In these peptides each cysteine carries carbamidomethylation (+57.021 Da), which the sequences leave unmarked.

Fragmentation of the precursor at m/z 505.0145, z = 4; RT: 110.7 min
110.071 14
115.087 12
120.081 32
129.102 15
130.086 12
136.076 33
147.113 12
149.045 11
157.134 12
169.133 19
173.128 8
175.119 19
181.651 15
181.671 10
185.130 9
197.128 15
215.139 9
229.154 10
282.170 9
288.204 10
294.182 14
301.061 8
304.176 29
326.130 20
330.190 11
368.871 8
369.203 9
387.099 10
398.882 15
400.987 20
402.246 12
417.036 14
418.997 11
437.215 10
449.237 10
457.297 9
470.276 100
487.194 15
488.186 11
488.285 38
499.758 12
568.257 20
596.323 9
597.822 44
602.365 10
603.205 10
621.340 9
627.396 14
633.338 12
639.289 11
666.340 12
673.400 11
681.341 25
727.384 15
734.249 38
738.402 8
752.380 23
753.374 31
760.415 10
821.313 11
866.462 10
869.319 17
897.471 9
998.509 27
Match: MGHIELAAPVTHIW[+3.9949]YFK
Conf.: fairly confident
Not ruled out: nothing close
PTMs: oxidation to kynurenine on W14 | Chemical formula: C96H141N23O23S | Calculated monoisotopic mass: 2016.0291 Da | Precursor error: -0.1 ppm | Share of listed intensity explained: 35% | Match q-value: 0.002 | From protein: DNA-directed RNA polymerase subunit beta' (rpoC, P9WGY7) | Order not fixed by the main ion series: M1-H3, I4-E5, P9-V10, I13-Y15
Ion assignments:
y1 147.113
y2 294.182
y5 760.415
y6 897.471
y6^2 449.237
y7 998.509
y7^2 499.758
y9^2 597.822
y9^3 398.882
y10^2 633.338
b3 326.130
b5 568.257
b6 681.341
b7 752.380
y1-H2O 129.102
y1-NH3 130.086
GHIE internal 437.215
Imm-H 110.071
Imm-F 120.081
Imm-Y 136.076

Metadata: Biological source: Mycobacterium tuberculosis H37Rv. Protease for the digest: trypsin. The experiment used Orbitrap Eclipse as its mass spectrometer.